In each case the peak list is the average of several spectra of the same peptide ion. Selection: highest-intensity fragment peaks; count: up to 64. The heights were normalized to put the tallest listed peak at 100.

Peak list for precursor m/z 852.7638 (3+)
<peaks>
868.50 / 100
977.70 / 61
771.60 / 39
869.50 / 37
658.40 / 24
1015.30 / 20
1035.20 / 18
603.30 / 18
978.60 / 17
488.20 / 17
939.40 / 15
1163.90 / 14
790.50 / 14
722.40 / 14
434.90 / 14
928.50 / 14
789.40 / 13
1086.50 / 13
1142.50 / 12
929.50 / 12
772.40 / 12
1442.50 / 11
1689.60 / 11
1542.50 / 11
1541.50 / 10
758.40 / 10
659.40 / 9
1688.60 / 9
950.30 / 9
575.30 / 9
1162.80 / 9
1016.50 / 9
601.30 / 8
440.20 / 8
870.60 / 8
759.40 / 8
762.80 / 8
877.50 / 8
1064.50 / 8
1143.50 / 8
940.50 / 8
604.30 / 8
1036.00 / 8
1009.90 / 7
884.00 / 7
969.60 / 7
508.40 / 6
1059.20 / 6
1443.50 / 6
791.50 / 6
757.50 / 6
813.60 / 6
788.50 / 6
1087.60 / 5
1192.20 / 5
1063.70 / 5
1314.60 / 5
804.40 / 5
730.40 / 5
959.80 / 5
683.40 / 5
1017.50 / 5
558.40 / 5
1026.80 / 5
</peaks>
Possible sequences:
  LYYYPPDSNTVEVFPIGIGQAGR: confident, 99%
Chemical formula: C119H174N28O35
Calculated monoisotopic mass: 2555.2696 Da
Intensity explained: 59%
Bond coverage: 9 of 22
Organism: Escherichia coli
Marked peaks: {"y9^2": 434.90, "b3": 440.20, "y5": 488.20, "y10^2": 508.40, "a4": 575.30, "y6": 601.30, "b4": 603.30, "b4 iso1": 604.30, "y7": 658.40, "y7 iso1": 659.40, "b13^2 or y8": 771.60, "y9": 868.50, "y9 iso1": 869.50, "b16^2": 950.30, "y19^2": 977.70, "y10": 1015.30, "b18^2": 1035.20, "y20^2": 1059.20, "b19^2": 1063.70, "b12": 1442.50, "b12 iso1": 1443.50, "b13": 1541.50, "b13 iso1": 1542.50, "b14": 1688.60, "b14 iso1": 1689.60}

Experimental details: The biological material was derived from Escherichia coli. Fragmentation type: CID. Fragment m/z values are accurate only to about 0.5.